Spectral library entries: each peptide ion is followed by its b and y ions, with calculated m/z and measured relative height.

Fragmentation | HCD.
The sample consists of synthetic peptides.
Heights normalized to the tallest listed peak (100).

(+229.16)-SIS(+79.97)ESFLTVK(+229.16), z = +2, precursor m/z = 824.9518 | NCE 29
317.202	26	b1+
376.276	100	y1+
430.286	27	b2+
475.344	25	y2+
576.392	29	y3+
689.476	21	y4+
836.544	16	y5+
923.576	21	y6+
1052.619	24	y7+
1073.512	12	b7+
1273.628	5	b9+

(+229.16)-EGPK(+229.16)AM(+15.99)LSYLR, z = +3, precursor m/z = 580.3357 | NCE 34
175.119	100	y1+
359.213	50	b1+
435.776	25	b4++
471.295	25	b5++
644.870	25	b8++
690.897	25	y10++
726.402	50	b9++

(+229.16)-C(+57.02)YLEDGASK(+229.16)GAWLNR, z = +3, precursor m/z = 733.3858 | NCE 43
175.119	100	y1+
289.162	13	y2+
390.201	83	b1+
402.246	13	y3+
553.264	48	b2+
580.841	3	y8++
588.325	11	y4+
616.359	4	y9++
644.870	37	y10++
659.362	8	y5+
666.348	28	b3+
702.383	8	y11++
716.384	25	y6+
741.887	8	b9++
770.398	14	b10++
795.391	14	b4+
805.916	11	b11++
910.418	27	b5+
967.439	9	b6+
1012.519	3	b14++
1038.476	6	b7+
1288.732	6	y10+

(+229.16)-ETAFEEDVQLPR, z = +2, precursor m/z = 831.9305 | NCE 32
175.119	8	y1+
272.172	25	y2+
359.213	41	b1+
385.256	7	y3+
460.260	20	b2+
513.314	6	y4+
531.298	23	b3+
612.383	100	y5+
678.366	19	b4+
807.409	24	b5+
856.452	16	y7+
936.451	15	b6+
985.495	10	y8+
1051.478	86	b7+
1132.563	16	y9+
1150.547	17	b8+
1203.600	15	y10+
1278.605	20	b9+
1304.648	28	y11+
1391.689	11	b10+

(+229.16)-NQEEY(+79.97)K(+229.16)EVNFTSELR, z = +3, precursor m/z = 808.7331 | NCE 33
175.119	45	y1+
288.203	100	y2+
344.213	22	b1+
417.246	3	y3+
472.272	13	b2+
504.278	9	y4+
601.314	13	b3+
605.325	8	y5+
665.826	12	b6++
726.406	5	y10++
730.357	41	b4+
752.394	11	y6+
779.881	25	b8++
836.903	19	b9++
847.921	13	y11++
866.437	14	y7+
910.437	13	b10++
912.443	7	y12++
960.961	3	b11++
965.505	12	y8+
973.387	3	b5+
976.964	3	y13++
1004.477	3	b12++
1040.993	3	y14++
1068.998	25	b13++
1094.548	16	y9+
1125.540	23	b14++

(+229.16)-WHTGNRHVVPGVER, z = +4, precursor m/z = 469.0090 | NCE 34
175.119	14	y1+
277.158	6	b2++
279.156	59	y5++
304.162	3	y2+
327.682	3	b3++
328.690	1	y6++
373.532	15	b7+++
403.230	5	y3+
406.555	16	b8+++
407.227	3	y11+++
416.250	4	b1+
439.577	6	b9+++
460.251	32	y4+
491.264	21	b6++
553.308	4	b2+
557.304	100	y5+
559.794	82	b7++
609.328	46	b8++
610.336	15	y11++
656.373	4	y6+
658.862	18	b9++
660.860	7	y12++

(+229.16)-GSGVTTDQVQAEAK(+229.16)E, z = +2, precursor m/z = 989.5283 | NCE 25
374.224	12	b2+
505.318	28	y2+
530.314	34	b4+
576.355	61	y3+
631.361	20	b5+
705.398	18	y4+
776.435	26	y5+
847.436	100	b7+
904.494	30	y6+
916.002	87	b14++
975.494	16	b8+
1003.562	15	y7+
1074.563	26	b9+
1131.621	62	y8+
1202.621	18	b10+
1402.701	13	b12+
1448.743	10	y11+